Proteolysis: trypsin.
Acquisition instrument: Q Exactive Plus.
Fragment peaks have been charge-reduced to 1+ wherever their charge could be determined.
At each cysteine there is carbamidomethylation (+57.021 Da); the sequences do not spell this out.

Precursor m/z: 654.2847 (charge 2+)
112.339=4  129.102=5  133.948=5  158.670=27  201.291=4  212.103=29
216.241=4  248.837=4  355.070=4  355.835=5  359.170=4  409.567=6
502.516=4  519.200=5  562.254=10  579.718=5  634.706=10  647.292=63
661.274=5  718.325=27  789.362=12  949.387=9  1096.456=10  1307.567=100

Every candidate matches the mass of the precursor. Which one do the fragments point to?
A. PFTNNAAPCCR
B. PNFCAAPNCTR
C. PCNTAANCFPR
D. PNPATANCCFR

The answer is B. Series b and y, matched ions: 0 for A, 9 for B, 0 for C and 2 for D.

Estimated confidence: 99%
Fragment matches: 647.29 -> y5, 212.10 -> b2, 718.33 -> y6, 789.36 -> y7, 1096.46 -> y9, 949.39 -> y8, 519.20 -> b4, 661.27 -> b6, 359.17 -> b3